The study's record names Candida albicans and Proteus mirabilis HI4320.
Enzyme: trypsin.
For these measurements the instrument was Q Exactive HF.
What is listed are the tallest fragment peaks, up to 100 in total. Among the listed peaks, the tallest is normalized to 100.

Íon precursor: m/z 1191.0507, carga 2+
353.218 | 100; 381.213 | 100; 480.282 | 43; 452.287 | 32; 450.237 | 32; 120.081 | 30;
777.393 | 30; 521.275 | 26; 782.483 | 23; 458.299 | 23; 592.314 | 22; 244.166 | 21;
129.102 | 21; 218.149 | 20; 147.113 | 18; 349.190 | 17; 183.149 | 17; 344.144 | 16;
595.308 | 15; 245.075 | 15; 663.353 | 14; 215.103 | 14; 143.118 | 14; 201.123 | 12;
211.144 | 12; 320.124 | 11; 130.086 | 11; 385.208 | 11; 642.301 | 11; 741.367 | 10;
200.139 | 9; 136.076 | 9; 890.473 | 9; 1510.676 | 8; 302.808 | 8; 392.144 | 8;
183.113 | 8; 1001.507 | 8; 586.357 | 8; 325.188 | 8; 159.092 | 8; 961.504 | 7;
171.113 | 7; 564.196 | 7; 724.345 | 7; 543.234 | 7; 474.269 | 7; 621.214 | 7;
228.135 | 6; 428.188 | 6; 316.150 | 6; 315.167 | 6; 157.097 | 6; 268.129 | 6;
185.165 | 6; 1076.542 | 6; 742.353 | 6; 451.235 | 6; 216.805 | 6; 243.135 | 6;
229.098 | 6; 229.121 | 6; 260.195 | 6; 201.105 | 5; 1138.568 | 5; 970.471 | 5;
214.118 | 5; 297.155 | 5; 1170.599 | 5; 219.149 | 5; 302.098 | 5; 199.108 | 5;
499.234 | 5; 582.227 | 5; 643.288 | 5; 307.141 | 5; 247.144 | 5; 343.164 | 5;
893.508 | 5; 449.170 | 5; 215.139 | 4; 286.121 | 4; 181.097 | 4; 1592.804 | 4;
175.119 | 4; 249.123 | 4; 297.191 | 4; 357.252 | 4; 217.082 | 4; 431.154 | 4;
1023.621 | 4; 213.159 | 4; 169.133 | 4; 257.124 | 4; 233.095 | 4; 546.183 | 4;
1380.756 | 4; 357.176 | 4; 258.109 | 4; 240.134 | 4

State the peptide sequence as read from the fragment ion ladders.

The precursor ion (m/z 1191.0507, charge 2+) has a neutral mass of 2380.087 Da.

y-ion ladder, read starting at the C-terminus, from H2O plus a proton (19.018):
y1 147.113: +128.095 = K
y2 218.149: +71.036 = A
y3 349.190: +131.041 = M
y4 450.237: +101.047 = T
y5 521.275: +71.038 = A
y6 592.314: +71.039 = A
y7 663.353: +71.039 = A
y8 777.393: +114.040 = N
y9 890.473: +113.080 = L/I
y10 961.504: +71.031 = A
y11 1076.542: +115.038 = D
y ion 1510.676: +434.134 = a gap that this step does not resolve
Last y ion to MH+: 870.42 = a gap that this step does not resolve

b ladder from the N-terminus, baseline proton = 1.007:
b ion 268.129: +267.122 = a gap that this step does not resolve
b ion 381.213: +113.084 = L/I
b ion 480.282: +99.069 = V
b ion 595.308: +115.026 = D
b ion 724.345: +129.037 = E

The complement of y 1510.676 lies 147.08 from b 724.345: F

So far the sequence reads [267.122 Da]LVDEF[434.134 Da]DALNAAATMAK, with masses in place of the unread parts. Each L may be isoleucine.

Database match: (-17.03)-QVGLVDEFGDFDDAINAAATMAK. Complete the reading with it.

- (-17.03)-QVG: calculated 267.122, observed 267.122
- GDFD: calculated 434.144, observed 434.134
Whole peptide: calculated 2380.089 Da, measured 2380.087.

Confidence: confident
Peak identities: a4 at 353.218, b4 at 381.213, b5 at 480.282, a5 at 452.287, y4 at 450.237, F immonium at 120.081, y8 at 777.393, y5 at 521.275, y6 at 592.314, y1-H2O at 129.102, y2 at 218.149, y1 at 147.113, y3 at 349.190, VDE internal at 344.144, b6 at 595.308, y7 at 663.353, y2-NH3 at 201.123, FGD internal at 320.124, y1-NH3 at 130.086, GLVD internal at 385.208, y2-H2O at 200.139, y9 at 890.473, y15 at 1510.676, DEF internal at 392.144, a2 at 183.113, y10 at 961.504, b7 at 724.345, AAAT internal at 315.167, b3 at 268.129, y11 at 1076.542, AAA internal at 214.118, DDA internal at 302.098, NAA internal at 257.124, a3 at 240.134
Probable co-eluting peptide: GQYGHVVIDLSPLPSGGEENYVFVNDIVGGVIPK/3 at m/z 1190.28, with y2 at 244.166, y3 at 357.252, b5 at 543.234, b6 at 642.301, b7 at 741.367